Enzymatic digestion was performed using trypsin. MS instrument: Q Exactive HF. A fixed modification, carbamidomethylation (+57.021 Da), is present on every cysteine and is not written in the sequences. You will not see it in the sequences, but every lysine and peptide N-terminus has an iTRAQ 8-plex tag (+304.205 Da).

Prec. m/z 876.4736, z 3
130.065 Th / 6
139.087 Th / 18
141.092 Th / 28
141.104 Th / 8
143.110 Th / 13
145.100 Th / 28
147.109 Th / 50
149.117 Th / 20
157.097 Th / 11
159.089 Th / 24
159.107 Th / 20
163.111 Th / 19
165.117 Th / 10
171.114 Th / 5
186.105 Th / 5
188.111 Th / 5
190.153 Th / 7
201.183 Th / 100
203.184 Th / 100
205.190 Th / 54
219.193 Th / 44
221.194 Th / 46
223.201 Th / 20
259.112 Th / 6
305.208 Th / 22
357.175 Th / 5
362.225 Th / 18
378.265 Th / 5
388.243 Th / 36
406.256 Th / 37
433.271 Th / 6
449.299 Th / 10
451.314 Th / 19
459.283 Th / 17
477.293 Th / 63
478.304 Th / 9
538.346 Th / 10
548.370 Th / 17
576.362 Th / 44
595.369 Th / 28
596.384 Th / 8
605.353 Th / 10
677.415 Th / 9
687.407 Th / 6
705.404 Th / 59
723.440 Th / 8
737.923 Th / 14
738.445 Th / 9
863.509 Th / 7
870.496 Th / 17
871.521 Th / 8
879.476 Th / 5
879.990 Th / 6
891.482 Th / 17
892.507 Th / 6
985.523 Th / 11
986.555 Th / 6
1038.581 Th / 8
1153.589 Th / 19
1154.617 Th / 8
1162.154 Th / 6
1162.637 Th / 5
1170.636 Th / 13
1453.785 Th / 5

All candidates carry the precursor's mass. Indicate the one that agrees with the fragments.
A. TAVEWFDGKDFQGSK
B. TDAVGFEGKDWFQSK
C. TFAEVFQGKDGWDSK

A; TAVEWFDGKDFQGSK. b and y ions with a match: 15 for A, 3 for B and 3 for C.

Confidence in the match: confident
Fragment matches: b2 = 477.293; b4 = 705.404; b3 = 576.362; b1 = 406.256; y3 = 595.369; Imm-W = 159.089; cleaved tag = 305.208; b7 = 1153.589; y1 = 451.314; y4 2+ = 362.225; b2-H2O = 459.283; b5 = 891.482; a3 = 548.370; y5 = 870.496; y8 2+ = 737.923; y6 = 985.523; y2 = 538.346; a2 = 449.299; internal-DGK = 605.353; y4 = 723.440; b4-H2O = 687.407; a1 = 378.265; b10 2+ = 879.476